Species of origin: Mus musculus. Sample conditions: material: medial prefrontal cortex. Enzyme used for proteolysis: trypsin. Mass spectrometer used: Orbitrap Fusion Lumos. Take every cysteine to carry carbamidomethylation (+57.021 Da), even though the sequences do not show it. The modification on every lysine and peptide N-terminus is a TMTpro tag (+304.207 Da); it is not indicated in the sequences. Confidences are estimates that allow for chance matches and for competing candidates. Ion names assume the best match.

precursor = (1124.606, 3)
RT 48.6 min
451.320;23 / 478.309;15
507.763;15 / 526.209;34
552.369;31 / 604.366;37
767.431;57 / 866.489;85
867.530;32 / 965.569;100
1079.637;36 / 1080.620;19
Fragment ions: b6 (965.569) | b5 (866.489) | b4 (767.431) | b3 (604.366) | y7 (1079.637) | y2 (552.369) | y1 (451.320)
Sequences that fit:
* LADYVVPGCQTVLSPTASEPDTTLTK (90%)
Molecular formula: C136[13C]14H245N31[15N]4O49S
Monoisotopic mass: 3370.7827 Da
Cleavages seen: 7 of 25
From protein: HECT domain E3 ubiquitin protein ligase 4 (Hectd4, E9Q2E4)
Location: 1903-1928
Taxon: Mus musculus
Precursor neutral mass: 3370.796 Da